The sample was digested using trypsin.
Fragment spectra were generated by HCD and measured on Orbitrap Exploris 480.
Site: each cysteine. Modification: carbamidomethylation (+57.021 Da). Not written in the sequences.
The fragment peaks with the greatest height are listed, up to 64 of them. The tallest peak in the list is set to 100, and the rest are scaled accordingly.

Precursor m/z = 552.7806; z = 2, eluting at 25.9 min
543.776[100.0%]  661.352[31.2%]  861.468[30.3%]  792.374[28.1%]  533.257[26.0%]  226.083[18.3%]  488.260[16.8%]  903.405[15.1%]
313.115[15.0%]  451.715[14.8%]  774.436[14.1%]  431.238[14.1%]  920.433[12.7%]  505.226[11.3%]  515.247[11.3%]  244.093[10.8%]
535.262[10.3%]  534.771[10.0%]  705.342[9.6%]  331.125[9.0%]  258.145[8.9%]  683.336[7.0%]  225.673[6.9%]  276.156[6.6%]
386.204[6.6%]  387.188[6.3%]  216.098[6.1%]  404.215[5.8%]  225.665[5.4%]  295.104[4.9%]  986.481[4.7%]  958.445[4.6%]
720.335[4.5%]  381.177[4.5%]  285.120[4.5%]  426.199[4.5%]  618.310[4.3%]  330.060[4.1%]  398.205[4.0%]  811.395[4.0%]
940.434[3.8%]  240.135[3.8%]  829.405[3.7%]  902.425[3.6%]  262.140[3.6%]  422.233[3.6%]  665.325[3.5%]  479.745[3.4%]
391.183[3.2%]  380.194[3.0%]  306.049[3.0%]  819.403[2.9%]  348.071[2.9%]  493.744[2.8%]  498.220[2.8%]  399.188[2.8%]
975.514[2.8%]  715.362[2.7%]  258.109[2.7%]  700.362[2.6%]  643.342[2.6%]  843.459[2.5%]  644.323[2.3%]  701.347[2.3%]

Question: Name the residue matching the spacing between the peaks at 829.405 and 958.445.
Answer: They sit 129.040 apart, and that matches glutamate (E) (residue mass 129.043).

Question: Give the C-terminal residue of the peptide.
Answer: Lysine, written K.

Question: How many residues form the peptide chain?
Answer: The peptide has 9 residues.

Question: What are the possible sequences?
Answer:
- ENSLKEQEK, 0.99

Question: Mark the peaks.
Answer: a2 at 216.10; b2-H2O at 226.08; b2 at 244.09; internal EQ at 258.11; y2-H2O at 258.15; y2 at 276.16; b3-H2O at 313.12; b3 at 331.13; y3-H2O at 386.20; y3-NH3 at 387.19; y3 at 404.22; y7-H2O^2 at 422.23; b4-H2O at 426.20; y7^2 at 431.24; y8-NH3^2 at 479.75; y8^2 at 488.26; y4-H2O at 515.25; y4 at 533.26; precursor-H2O^2 at 543.78; y5-H2O at 643.34; y5-NH3 at 644.32; y5 at 661.35; b6-H2O at 683.34; b6 at 701.35; y6 at 774.44; b7-H2O at 811.40; b7 at 829.41; y7-H2O at 843.46; y7 at 861.47; b8-H2O at 940.43; b8 at 958.45; y8 at 975.51

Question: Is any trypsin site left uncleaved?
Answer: Uncut after K5; total 1.

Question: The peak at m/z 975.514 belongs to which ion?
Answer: At m/z 975.514 the ion is y8, which denotes the last 8 residues (NSLKEQEK), charge 1+.